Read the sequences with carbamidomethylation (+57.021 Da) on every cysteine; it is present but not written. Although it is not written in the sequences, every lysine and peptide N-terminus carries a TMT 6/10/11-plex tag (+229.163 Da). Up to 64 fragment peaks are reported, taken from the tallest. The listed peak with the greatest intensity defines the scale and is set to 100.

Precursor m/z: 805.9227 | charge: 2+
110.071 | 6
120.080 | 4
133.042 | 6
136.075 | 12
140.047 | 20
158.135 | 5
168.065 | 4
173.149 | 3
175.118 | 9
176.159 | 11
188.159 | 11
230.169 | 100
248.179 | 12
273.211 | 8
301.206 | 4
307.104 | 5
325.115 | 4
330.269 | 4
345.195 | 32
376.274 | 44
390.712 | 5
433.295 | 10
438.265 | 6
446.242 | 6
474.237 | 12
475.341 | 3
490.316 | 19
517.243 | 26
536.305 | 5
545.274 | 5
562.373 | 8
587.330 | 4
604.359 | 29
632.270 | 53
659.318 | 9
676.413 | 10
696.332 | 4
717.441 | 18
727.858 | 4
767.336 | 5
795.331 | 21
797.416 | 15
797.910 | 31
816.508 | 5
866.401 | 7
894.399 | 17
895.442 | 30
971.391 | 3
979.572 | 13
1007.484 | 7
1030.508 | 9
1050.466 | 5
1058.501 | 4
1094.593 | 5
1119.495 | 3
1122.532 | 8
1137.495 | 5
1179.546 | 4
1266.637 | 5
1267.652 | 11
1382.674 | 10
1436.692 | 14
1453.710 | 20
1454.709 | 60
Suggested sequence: DGDDYVINGGK [0.99]
Modifications: only the fixed ones
Calculated monoisotopic mass: 1609.8353 Da
Precursor mass error: -2.8 ppm
Intensity explained: 50%
Bond coverage: 9 of 10
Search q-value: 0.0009
Precursor neutral mass: 1609.831 Da
Residues the ladder does not order: G2-D3
Assignments:
110.071 | 6 n/a
120.080 | 4 n/a
133.042 | 6 n/a
136.075 | 12 Imm-Y
140.047 | 20 n/a
158.135 | 5 n/a
168.065 | 4 n/a
173.149 | 3 n/a
175.118 | 9 n/a
176.159 | 11 n/a
188.159 | 11 n/a
230.169 | 100 tag ion
248.179 | 12 n/a
273.211 | 8 n/a
301.206 | 4 n/a
307.104 | 5 n/a
325.115 | 4 n/a
330.269 | 4 n/a
345.195 | 32 b1
376.274 | 44 y1
390.712 | 5 n/a
433.295 | 10 y2
438.265 | 6 n/a
446.242 | 6 n/a
474.237 | 12 n/a
475.341 | 3 n/a
490.316 | 19 y3
517.243 | 26 b3
536.305 | 5 n/a
545.274 | 5 n/a
562.373 | 8 n/a
587.330 | 4 y4-NH3
604.359 | 29 y4
632.270 | 53 b4
659.318 | 9 n/a
676.413 | 10 n/a
696.332 | 4 n/a
717.441 | 18 y5
727.858 | 4 n/a
767.336 | 5 a5
795.331 | 21 b5
797.416 | 15 n/a
797.910 | 31 n/a
816.508 | 5 y6
866.401 | 7 a6
894.399 | 17 b6
895.442 | 30 n/a
971.391 | 3 n/a
979.572 | 13 y7
1007.484 | 7 b7
1030.508 | 9 n/a
1050.466 | 5 n/a
1058.501 | 4 n/a
1094.593 | 5 y8
1119.495 | 3 n/a
1122.532 | 8 n/a
1137.495 | 5 n/a
1179.546 | 4 n/a
1266.637 | 5 y10
1267.652 | 11 n/a
1382.674 | 10 n/a
1436.692 | 14 n/a
1453.710 | 20 n/a
1454.709 | 60 n/a

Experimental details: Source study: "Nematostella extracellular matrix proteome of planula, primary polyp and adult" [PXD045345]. The biological source of the sample is Nematostella vectensis. Recorded for this sample: material: decellularized mesoglea (extracellular matrix). Peptides were generated by digestion with trypsin. Source instrument: Q Exactive.